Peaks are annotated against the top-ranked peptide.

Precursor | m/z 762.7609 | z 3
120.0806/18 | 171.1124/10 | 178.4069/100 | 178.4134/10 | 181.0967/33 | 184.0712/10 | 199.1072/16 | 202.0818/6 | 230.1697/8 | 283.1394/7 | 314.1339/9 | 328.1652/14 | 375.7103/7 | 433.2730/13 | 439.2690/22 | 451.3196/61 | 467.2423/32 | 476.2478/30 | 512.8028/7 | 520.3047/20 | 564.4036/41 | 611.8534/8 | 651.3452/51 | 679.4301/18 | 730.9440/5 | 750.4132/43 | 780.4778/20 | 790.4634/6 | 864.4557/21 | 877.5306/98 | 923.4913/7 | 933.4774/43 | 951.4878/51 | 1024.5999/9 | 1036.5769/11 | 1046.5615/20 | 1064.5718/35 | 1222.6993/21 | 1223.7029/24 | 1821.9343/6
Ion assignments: 451.3196: y_1 +K(+304.21); 564.4036: y_2 +I; 679.4301: y_3 +D; 780.4778: y_4 +T; 877.5306: y_5 +P; 439.2690: y_5 2+; 1024.5999: y_6 +F; 512.8028: y_6 2+; 1222.6993: y_8 +PT; 611.8534: y_8 2+; 433.2730: b_1 +(+304.21)-Q; 520.3047: b_2 +S; 651.3452: b_3 +M; 750.4132: b_4 +V; 864.4557: b_5 +N; 951.4878: b_6 +S; 1064.5718: b_7 +L; 933.4774: b_6-H2O; 1046.5615: b_7-H2O; 923.4913: a_6; 1036.5769: a_7; 171.1124: PT-CO internal; 181.0967: PT-H2O internal; 184.0712: NS-H2O internal; 199.1072: PT internal; 202.0818: NS internal; 314.1339: PTD internal; 120.0806: imm. F; 1223.7029: y_8 isotope
Sequence: (+304.21)-QSMVNSLPTFPTDIK(+304.21)
ID confidence: 99%
Mods: a TMTpro tag on the N-terminus and a TMTpro tag on K15
Chemical formula: C90[13C]14H170N20[15N]4O30S
Precursor mass error: +1.0 ppm
Order not shown by the fragments: P8-T9

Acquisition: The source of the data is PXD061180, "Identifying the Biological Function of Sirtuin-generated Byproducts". Sample source (organism): Homo sapiens. Sample details: strain: HCT116; material: cell lysate; extract: soluble fraction after 48-58 °C heat gradient; multiplexed treatments: water control, O-acetyl-ADP-ribose, ADP-ribose, nicotinamide, NAD, AMP (1 mM each). The protein sample was treated with trypsin for digestion. MS2 spectra: HCD, acquired on Orbitrap Fusion Lumos.